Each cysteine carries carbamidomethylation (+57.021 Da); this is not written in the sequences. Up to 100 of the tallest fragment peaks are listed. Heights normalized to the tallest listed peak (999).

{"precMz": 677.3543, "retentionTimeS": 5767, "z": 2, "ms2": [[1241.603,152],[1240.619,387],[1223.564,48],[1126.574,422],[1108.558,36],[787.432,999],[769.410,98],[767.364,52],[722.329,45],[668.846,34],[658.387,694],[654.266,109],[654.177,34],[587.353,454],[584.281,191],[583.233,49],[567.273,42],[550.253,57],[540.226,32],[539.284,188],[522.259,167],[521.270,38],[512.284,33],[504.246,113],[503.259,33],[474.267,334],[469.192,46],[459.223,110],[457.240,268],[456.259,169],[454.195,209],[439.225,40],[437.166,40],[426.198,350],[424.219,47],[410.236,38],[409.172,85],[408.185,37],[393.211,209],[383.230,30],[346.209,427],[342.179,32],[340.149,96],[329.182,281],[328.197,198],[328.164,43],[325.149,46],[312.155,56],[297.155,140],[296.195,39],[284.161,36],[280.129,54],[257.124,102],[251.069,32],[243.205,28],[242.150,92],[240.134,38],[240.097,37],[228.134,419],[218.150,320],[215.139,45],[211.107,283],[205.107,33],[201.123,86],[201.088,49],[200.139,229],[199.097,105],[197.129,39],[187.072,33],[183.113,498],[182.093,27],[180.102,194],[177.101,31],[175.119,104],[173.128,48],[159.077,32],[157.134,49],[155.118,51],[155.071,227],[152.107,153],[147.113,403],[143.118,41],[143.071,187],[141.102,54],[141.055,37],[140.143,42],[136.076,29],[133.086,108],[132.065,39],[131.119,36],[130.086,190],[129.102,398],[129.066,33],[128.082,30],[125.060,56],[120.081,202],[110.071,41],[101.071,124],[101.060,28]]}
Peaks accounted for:
- y1, 147.113
- y2, 218.150
- y3, 346.209
- y4, 474.267
- y5, 587.353
- y6, 658.387
- y7, 787.432
- y10, 1126.574
- y11, 1240.619
- b2, 228.134
- b3, 325.149
- b5, 567.273
- b7, 767.364
- y1-H2O, 129.102
- y1-NH3, 130.086
- y2-NH3, 201.123
- y3-H2O, 328.197
- y3-NH3, 329.182
- y4-H2O, 456.259
- y4-NH3, 457.240
- y10-H2O, 1108.558
- b2-NH3, 211.107
- b5-NH3, 550.253
- a2, 200.139
- a3, 297.155
- a5, 539.284
- p-NH3++, 668.846
- internal EA, 201.088
- internal LQ, 242.150
- internal QQ, 257.124
- internal QQA, 328.164
- internal D(-h2o)LE, 340.149
- internal ND(-h2o)LE, 454.195
- internal D(-h2o)LEE, 469.192
- Imm-Q, 101.071
What it could be:
1. LND(-h2o)LEEALQQAK (0.50)
2. LND(-h2o)ELEALQQAK (0.20)
3. LNDLE(-h2o)EALQQAK (0.15)

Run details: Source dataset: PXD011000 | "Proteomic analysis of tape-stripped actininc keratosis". Organism: Homo sapiens. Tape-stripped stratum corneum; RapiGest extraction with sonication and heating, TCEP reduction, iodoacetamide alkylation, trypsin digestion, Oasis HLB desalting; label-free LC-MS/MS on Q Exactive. Conditions of this sample: material: skin stratum corneum (tape strip); clinical group: normal skin. Digestion protease: trypsin. Setup: Q Exactive, HCD.